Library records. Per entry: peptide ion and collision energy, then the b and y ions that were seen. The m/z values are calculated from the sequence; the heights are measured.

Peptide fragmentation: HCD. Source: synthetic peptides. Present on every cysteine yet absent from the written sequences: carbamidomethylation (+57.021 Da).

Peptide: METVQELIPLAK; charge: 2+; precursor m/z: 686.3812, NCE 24
```
147.113	6% (y1)
218.150	7% (y2)
261.090	36% (b2)
331.234	2% (y3)
362.138	28% (b3)
428.287	100% (y4)
456.282	10% (y8^2)
461.206	11% (b4)
505.816	2% (y9^2)
541.371	18% (y5)
556.340	10% (y10^2)
589.265	6% (b5)
620.861	3% (y11^2)
654.455	18% (y6)
718.308	6% (b6)
783.497	30% (y7)
831.392	10% (b7)
911.556	53% (y8)
944.476	11% (b8)
1010.624	14% (y9)
1111.672	27% (y10)
1225.650	1% (b11)
1240.715	3% (y11)
```

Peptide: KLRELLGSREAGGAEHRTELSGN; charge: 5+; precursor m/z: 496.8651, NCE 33
```
133.061	92% (y1)
190.082	23% (y2)
277.114	7% (y3)
320.711	3% (b5^2)
377.253	4% (b6^2)
456.597	3% (b13^3)
480.276	7% (b14^3)
523.290	6% (b15^3)
527.330	2% (b4)
568.976	2% (b16^3)
621.010	5% (b17^3)
654.692	5% (b18^3)
655.881	2% (b12^2)
684.391	10% (b13^2)
697.707	100% (b19^3)
719.910	13% (b14^2)
735.401	24% (b20^3)
764.412	3% (b21^3)
776.390	6% (y7)
784.431	14% (b15^2)
```

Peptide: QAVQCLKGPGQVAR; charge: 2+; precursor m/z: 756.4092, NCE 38
```
175.119	21% (y1)
200.103	24% (b2)
246.156	6% (y2)
299.171	29% (b3)
345.224	4% (y3)
406.741	5% (y8^2)
427.230	5% (b4)
530.305	3% (y5)
543.298	5% (y10^2)
587.261	3% (b5)
627.357	27% (y6)
656.861	5% (y12^2)
684.379	100% (y7)
692.380	3% (y13^2)
812.474	46% (y8)
925.558	28% (y9)
1085.588	40% (y10)
1213.647	29% (y11)
1312.715	13% (y12)
```

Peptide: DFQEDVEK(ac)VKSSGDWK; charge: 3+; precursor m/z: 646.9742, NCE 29
```
147.113	14% (y1)
263.103	29% (b2)
333.192	61% (y2)
391.161	11% (b3)
404.203	2% (y7^2)
520.204	3% (b4)
538.790	14% (y9^2)
592.273	7% (y5)
603.312	34% (y10^2)
652.846	28% (y11^2)
679.305	18% (y6)
710.359	63% (y12^2)
774.881	100% (y13^2)
807.400	20% (y7)
838.910	45% (y14^2)
906.468	17% (y8)
1076.573	7% (y9)
1205.616	6% (y10)
```

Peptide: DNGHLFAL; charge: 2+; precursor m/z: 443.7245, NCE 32
```
132.102	100% (y1)
203.139	33% (y2)
230.077	4% (b2)
287.099	1% (b3)
424.158	69% (b4)
537.242	68% (b5)
684.310	45% (b6)
755.347	19% (b7)
```

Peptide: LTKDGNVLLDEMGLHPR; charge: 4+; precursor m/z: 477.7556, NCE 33
```
175.119	20% (y1)
205.119	6% (y3^2)
215.139	10% (b2)
272.172	80% (y2)
290.172	10% (y5^2)
315.166	3% (b6^2)
355.692	22% (y6^2)
409.231	55% (y3)
420.213	13% (y7^2)
458.261	2% (b4)
477.727	35% (y8^2)
522.315	17% (y4)
534.269	33% (y9^2)
579.336	100% (y5)
590.811	7% (y10^2)
629.325	46% (b6)
710.377	75% (y6)
728.394	46% (b7)
839.419	27% (y7)
954.446	48% (y8)
1067.530	10% (y9)
```

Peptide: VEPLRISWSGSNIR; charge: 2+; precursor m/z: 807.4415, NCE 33
```
175.119	19% (y1)
229.118	7% (b2)
288.203	2% (y2)
326.171	3% (b3)
546.299	3% (y5)
588.318	3% (y10^2)
595.356	5% (b5)
633.331	6% (y6)
693.386	100% (y12^2)
708.440	2% (b6)
757.907	3% (y13^2)
795.472	1% (b7)
819.411	7% (y7)
906.443	17% (y8)
981.552	2% (b8)
1019.527	15% (y9)
1068.584	2% (b9)
1212.637	2% (b11)
1326.680	7% (b12)
1439.764	3% (b13)
```